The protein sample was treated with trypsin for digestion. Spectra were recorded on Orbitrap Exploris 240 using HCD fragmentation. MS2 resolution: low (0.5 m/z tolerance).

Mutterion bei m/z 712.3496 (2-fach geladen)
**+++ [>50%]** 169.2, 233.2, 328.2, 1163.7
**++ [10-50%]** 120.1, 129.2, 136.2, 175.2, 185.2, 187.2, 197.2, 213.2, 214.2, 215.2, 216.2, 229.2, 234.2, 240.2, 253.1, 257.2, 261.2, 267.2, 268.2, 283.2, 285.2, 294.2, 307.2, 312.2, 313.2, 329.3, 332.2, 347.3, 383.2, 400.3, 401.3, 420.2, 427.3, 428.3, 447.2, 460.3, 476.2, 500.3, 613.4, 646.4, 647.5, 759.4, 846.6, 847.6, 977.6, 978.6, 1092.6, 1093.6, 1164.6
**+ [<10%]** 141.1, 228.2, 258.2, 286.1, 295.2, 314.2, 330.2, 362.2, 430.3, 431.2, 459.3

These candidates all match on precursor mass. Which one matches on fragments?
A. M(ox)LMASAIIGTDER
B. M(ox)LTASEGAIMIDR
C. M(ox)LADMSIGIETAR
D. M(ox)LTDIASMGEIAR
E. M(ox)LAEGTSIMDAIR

Final answer: C, M(ox)LADMSIGIETAR.

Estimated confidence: 0.99
Assigned peaks: 120.1 -> a1 | 175.2 -> y1 | 228.2 -> y2-H2O | 229.2 -> y2-NH3 | 233.2 -> a2 | 261.2 -> b2 | 332.2 -> b3 | 347.3 -> y3 | 447.2 -> b4 | 459.3 -> y4-NH3 | 476.2 -> y4 | 646.4 -> y6 | 647.5 -> y6 13C | 759.4 -> y7 | 846.6 -> y8 | 847.6 -> y8 13C | 977.6 -> y9 | 978.6 -> y9 13C | 1092.6 -> y10 | 1093.6 -> y10 13C | 1163.7 -> y11 | 1164.6 -> y11 13C